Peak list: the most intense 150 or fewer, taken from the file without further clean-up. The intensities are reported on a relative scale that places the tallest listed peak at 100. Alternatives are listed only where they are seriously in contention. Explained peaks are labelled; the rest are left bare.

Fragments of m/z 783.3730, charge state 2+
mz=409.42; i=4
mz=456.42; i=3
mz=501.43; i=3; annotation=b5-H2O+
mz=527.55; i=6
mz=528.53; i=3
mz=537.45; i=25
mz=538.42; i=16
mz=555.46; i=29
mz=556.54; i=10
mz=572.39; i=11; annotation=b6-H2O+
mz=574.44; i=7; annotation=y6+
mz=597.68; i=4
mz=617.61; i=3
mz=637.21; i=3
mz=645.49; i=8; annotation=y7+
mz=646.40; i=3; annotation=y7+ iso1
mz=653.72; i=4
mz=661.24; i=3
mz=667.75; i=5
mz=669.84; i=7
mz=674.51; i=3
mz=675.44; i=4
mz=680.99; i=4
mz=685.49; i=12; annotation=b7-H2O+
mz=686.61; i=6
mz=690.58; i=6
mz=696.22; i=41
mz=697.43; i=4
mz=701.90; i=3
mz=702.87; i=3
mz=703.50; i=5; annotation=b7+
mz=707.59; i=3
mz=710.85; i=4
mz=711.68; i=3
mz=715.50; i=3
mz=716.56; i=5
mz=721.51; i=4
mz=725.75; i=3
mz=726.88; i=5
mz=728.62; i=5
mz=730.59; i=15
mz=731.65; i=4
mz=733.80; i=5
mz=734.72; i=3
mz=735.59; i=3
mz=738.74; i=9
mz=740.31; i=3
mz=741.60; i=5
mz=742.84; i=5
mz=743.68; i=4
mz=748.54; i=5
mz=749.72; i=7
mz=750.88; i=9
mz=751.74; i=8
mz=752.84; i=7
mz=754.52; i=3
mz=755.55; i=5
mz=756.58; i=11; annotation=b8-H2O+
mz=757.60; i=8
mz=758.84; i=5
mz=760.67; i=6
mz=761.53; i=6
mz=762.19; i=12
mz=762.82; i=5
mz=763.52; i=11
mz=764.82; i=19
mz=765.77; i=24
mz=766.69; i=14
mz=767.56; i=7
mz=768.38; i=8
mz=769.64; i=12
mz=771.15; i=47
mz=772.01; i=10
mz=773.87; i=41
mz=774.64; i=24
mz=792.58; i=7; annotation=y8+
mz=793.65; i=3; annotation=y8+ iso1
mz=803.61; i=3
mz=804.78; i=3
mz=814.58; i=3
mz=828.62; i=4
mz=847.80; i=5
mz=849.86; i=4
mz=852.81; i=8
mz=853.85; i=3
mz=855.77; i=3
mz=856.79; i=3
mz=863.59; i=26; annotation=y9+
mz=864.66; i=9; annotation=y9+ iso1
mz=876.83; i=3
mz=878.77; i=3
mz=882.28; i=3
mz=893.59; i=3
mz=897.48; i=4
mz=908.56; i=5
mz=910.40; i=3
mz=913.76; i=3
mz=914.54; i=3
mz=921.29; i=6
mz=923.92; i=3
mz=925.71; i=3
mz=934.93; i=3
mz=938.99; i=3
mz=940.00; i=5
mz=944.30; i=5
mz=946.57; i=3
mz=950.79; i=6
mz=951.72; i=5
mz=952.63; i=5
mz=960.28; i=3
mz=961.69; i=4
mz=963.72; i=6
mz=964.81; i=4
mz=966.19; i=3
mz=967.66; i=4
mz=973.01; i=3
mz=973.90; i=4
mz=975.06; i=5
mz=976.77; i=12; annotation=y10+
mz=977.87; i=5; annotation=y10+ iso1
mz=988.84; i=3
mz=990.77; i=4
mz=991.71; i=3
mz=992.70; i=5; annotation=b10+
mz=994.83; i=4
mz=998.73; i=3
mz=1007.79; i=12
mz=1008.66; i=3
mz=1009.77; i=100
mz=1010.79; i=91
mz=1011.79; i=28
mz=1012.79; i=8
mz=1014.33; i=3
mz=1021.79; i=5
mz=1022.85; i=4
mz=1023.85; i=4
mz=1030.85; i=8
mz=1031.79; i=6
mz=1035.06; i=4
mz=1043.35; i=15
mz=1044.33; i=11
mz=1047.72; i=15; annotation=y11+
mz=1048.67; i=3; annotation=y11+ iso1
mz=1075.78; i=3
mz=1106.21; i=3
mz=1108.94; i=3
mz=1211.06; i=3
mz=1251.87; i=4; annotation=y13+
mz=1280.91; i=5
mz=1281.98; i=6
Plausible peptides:
#1 EGQGFAIAM(+15.99)AGLDGGR (very likely, 90%)
Molecular formula: C65H104N20O23S | Monoisotopic mass: 1564.7304 Da | Backbone bonds with an ion: 7 of 15 | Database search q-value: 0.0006

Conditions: Sample: Selaginella moellendorffii. The sample: run type: fraction series; material: green tissue; extract: native protein extract, size exclusion chromatography; fraction: SEC fraction 23. Enzymatic digestion was performed using trypsin. The mass spectrometer used for acquisition was Orbitrap Fusion Lumos. Fragment m/z values are accurate only to about 0.5.